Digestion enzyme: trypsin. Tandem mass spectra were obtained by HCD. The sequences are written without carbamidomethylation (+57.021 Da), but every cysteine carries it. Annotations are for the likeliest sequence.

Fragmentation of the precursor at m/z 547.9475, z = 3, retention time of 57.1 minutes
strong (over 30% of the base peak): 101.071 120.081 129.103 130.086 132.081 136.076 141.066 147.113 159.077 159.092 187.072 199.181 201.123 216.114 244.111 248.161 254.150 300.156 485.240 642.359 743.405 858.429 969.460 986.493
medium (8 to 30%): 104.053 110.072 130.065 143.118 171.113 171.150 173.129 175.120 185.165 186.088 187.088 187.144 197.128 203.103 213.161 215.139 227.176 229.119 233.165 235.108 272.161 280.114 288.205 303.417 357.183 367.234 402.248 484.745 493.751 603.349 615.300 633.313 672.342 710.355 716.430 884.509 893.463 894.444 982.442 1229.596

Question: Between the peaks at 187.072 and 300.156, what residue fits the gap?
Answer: Observed 113.084, residue mass 113.084, matched to leucine or isoleucine (L/I).

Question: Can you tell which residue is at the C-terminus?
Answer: Lysine [K].

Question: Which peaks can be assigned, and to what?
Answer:
101.071 immonium Q
110.072 immonium H
129.103 y1-18
130.086 y1-17
143.118 int. LG-28
147.113 y1
159.077 a2
159.092 immonium W
171.113 int. LG
187.072 b2
187.144 int. IT-28
197.128 int. IT-18
199.181 int. LL-28
201.123 int. DL-28
215.139 int. IT
216.114 int. GW-28
227.176 int. LL
229.119 int. DL
244.111 int. GW
248.161 y2
272.161 a3
300.156 b3
484.745 y9-18^2
485.240 y9-17^2
493.751 y9^2
615.300 y11^2
642.359 y6
743.405 y7
858.429 y8
969.460 y9-17
986.493 y9
1229.596 y11

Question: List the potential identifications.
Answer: ADLLGWQDTGSHITK
Match probability: 0.99
Other candidates: -

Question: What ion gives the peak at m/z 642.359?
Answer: The ion observed at m/z 642.359 is y6. It represents the last 6 residues (GSHITK), charge 1+.

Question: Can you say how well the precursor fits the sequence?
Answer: That is an error of +2.9 ppm, since the calculated m/z is 547.9459.